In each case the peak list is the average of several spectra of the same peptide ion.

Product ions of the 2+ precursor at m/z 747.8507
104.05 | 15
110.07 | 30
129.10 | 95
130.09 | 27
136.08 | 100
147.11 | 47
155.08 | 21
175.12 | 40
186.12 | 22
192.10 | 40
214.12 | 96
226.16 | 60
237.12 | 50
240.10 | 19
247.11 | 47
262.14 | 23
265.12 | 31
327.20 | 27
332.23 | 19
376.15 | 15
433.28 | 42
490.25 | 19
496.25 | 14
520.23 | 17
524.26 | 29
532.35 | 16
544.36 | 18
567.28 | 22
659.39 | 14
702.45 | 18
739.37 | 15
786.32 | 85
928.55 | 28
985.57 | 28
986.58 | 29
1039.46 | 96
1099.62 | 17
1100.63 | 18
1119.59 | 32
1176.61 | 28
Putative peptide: VNIEPGVPC(+57.02)GHC(+57.02)R (90%)
Mods: carbamidomethylation on C9 and carbamidomethylation on C12; Monoisotopic mass: 1493.6868 Da; Matched intensity: 29%; Bonds covered: 5 of 12; From protein: Uncharacterized zinc-type alcohol dehydrogenase-like protein YdjJ (ydjJ, P77280); Position in protein: 87-99; Protein's organism: Escherichia coli
Fragment ions: 175.12 is y1, 786.32 is y6, 1039.46 is y9, 520.23 is y9++, 214.12 is b2, 327.20 is b3, 186.12 is a2, 110.07 is Imm-H

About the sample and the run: The sample was prepared from Escherichia coli. Peptides were fragmented with HCD.